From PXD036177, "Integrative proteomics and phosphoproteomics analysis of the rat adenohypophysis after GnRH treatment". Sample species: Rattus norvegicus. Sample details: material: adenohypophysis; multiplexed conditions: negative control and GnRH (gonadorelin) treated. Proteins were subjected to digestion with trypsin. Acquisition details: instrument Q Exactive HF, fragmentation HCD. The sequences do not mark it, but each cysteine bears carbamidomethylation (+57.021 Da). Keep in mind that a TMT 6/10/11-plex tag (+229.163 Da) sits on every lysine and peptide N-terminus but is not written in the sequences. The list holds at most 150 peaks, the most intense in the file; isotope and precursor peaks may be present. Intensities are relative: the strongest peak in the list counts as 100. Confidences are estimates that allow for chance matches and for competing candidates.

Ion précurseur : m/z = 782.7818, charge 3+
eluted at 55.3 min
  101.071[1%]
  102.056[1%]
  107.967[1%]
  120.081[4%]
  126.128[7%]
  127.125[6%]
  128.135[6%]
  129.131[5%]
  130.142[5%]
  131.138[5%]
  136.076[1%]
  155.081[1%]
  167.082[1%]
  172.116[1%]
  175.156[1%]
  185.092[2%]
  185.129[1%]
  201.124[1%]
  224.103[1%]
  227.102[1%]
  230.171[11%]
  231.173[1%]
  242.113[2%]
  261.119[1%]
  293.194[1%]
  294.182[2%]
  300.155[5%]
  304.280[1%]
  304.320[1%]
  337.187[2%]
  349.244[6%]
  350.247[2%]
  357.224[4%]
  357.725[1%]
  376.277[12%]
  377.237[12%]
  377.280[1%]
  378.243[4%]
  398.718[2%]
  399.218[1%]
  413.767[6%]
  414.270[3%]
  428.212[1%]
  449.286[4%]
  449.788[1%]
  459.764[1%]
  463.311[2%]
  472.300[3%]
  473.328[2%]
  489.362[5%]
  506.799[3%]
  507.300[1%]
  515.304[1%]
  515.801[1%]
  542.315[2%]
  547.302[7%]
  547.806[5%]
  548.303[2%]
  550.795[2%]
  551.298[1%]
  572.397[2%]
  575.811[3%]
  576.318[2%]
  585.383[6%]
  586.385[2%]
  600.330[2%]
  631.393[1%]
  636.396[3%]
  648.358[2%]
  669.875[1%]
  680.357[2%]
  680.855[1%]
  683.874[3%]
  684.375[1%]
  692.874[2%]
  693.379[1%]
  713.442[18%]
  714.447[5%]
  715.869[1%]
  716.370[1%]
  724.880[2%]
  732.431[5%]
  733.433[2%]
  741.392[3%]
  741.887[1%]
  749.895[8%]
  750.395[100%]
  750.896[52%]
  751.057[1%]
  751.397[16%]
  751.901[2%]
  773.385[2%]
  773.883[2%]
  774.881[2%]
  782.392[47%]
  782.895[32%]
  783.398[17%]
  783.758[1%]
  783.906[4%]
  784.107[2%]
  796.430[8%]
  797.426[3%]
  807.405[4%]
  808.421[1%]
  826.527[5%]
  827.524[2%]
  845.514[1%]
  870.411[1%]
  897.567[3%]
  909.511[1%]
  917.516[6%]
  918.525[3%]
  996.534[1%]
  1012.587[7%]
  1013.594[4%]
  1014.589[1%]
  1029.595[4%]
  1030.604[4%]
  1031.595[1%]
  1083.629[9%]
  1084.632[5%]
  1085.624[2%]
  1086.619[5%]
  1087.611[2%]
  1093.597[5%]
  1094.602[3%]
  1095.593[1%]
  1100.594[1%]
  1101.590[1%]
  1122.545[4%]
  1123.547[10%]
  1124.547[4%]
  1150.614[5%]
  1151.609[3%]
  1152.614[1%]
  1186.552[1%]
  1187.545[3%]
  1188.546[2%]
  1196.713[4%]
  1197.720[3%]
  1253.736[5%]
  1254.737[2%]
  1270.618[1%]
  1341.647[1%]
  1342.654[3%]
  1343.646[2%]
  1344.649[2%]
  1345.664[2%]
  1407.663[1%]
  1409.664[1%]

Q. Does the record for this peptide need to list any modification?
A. Yes, specifically oxidation on M15.

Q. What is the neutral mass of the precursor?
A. Neutral mass = 3 × (m/z − 1.00728) = 2345.324 Da.

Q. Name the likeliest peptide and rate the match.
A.
  ELLQLADALGPSICM[Oxidation]LK - 99%

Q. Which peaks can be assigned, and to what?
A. 376.277 (y1), 489.362 (y2), 636.396 (y3), 796.430 (y4), 398.718 (y4(2+)), 909.511 (y5), 1093.597 (y7), 547.302 (y7(2+)), 1150.614 (y8), 575.811 (y8(2+)), 472.300 (b2), 585.383 (b3), 713.442 (b4), 826.527 (b5), 897.567 (b6), 1012.587 (b7), 1083.629 (b8), 1196.713 (b9), 1253.736 (b10), 572.397 (y3-CH4SO), 732.431 (y4-CH4SO), 845.514 (y5-CH4SO), 1029.595 (y7-CH4SO), 515.304 (y7-CH4SO(2+)), 1086.619 (y8-CH4SO), 224.103 (internal GPS-H2O), 242.113 (internal GPS), 300.155 (internal LAD), 101.071 (imm. Q), 102.056 (imm. E), 230.171 (cleaved tag), 126.128 (reporter), 127.125 (reporter), 128.135 (reporter), 129.131 (reporter), 130.142 (reporter), 131.138 (reporter), 231.173 (cleaved tag iso1), 377.280 (y1 iso1), 399.218 (y4(2+) iso1), 515.801 (y7-CH4SO(2+) iso1), 547.806 (y7(2+) iso1), 548.303 (y7(2+) iso2), 576.318 (y8(2+) iso1), 586.385 (b3 iso1), 714.447 (b4 iso1), 733.433 (y4-CH4SO iso1), 797.426 (y4 iso1), 827.524 (b5 iso1), 1013.594 (b7 iso1), 1014.589 (b7 iso2), 1030.604 (y7-CH4SO iso1), 1084.632 (b8 iso1), 1094.602 (y7 iso1), 1151.609 (y8 iso1), 1152.614 (y8 iso2), 1197.720 (b9 iso1), 1254.737 (b10 iso1)

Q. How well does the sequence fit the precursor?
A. Against the calculated m/z of 782.7774, the error is +5.6 ppm.